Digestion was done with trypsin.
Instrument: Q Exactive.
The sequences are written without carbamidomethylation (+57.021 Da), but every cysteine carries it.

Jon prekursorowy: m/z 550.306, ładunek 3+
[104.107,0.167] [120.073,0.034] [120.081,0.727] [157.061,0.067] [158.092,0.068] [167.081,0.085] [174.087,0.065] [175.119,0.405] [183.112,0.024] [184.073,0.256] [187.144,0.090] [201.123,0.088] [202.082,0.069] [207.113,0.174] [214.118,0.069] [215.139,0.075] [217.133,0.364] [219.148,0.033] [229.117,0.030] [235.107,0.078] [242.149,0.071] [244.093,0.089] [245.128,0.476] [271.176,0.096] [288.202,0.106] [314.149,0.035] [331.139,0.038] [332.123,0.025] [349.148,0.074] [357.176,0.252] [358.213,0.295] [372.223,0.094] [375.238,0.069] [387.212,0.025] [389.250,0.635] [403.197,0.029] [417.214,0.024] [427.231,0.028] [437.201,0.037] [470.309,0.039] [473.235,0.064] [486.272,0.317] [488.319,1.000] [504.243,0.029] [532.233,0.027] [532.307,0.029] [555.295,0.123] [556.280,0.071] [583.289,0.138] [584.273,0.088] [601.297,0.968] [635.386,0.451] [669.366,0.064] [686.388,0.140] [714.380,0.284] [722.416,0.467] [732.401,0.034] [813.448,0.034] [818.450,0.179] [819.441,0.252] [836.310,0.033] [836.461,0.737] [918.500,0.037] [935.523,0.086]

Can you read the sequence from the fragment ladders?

In neutral form, the 3+ precursor at m/z 550.306 has a mass of 1647.896 Da.

y-ion ladder, read starting at the C-terminus, from H2O plus a proton (19.018):
y1 175.119: +156.101 = R
y2 288.202: +113.083 = L/I
y3 389.250: +101.048 = T
y4 488.319: +99.069 = V
y5 635.386: +147.067 = F
y6 722.416: +87.030 = S
y7 836.461: +114.045 = N
y8 935.523: +99.062 = V
From the last y ion to the whole peptide (MH+): 713.38 = an open gap

b series, reading in from the N-terminus, initial value a proton (1.007):
b2 245.128: +244.121 = perhaps F + P, or L/I + M (order unknown)
b3 358.213: +113.085 = L/I
b4 486.272: +128.059 = Q
b5 601.297: +115.025 = D
b6 714.380: +113.083 = L/I
b7 813.448: +99.068 = V

What the steps support is [244.121 Da]LQDLVNSFVTLR; they leave the rest open. Read L as L or I.

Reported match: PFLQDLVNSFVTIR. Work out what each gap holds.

The gap of 244.121 is PF, calculated 244.121.
Peptide mass: 1647.898 Da (calculated).

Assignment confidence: almost certain
Fragment annotation:
488.319: y4
601.297: b5
836.461: y7
120.081: F immonium
389.250: y3
245.128: b2
722.416: y6
635.386: y5
175.119: y1
217.133: a2
486.272: b4
358.213: b3
714.380: b6
184.073: internal NS-H2O
819.441: y7-NH3
357.176: internal LQD
818.450: y7-H2O
207.113: internal SF-CO
686.388: a6
583.289: b5-H2O
288.202: y2
271.176: y2-NH3
372.223: y3-NH3
187.144: internal TI-CO
244.093: internal QD
584.273: b5-NH3
201.123: internal VT
935.523: y8
235.107: internal SF
215.139: internal TI
349.148: internal NSF
242.149: internal LQ
214.118: internal VN
202.082: internal NS
158.092: y1-NH3
174.087: internal NS-CO
470.309: y4-H2O
331.139: internal NSF-H2O
918.500: y8-NH3
813.448: b7
229.117: internal DL
504.243: internal FLQD
183.112: internal VT-H2O